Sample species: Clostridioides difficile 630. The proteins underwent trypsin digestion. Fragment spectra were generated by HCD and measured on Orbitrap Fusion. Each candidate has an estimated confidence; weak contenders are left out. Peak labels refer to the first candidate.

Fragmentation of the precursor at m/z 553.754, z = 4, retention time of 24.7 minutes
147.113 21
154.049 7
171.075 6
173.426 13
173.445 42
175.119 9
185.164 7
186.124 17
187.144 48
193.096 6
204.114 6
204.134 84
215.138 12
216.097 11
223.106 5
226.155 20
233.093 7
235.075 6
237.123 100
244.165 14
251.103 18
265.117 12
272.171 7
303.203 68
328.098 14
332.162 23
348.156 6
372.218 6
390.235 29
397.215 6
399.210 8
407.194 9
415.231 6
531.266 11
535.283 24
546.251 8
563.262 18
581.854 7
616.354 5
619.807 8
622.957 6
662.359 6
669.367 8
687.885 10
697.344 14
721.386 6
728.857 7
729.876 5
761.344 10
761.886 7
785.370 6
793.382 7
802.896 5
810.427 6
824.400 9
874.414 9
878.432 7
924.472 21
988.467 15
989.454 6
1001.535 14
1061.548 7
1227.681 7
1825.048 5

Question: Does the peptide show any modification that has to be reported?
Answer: Yes, it has oxidation on M5 and oxidation on M15.

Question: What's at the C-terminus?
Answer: R = arginine.

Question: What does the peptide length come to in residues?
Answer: Residue count: 18.

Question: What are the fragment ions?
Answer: 175.119 [y1]; 399.210 [y3]; 546.251 [y4]; 761.344 [y6]; 874.414 [y7]; 988.467 [y8]; 563.262 [y9^2+]; 619.807 [y10^2+]; 728.857 [y12^2+]; 793.382 [y13^2+]; 265.117 [b2]; 810.427 [y7-CH4SO]; 531.266 [y9-CH4SO^2+]; 237.123 [a2]; 348.156 [internal EAF]

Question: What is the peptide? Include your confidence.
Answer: TYQSM[+15.9949]EAFIHNLNTM[+15.9949]HSR - 0.99

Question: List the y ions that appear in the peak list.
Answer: y1, y3, y4, y6, y7, y8, y9, y10, y12 and y13.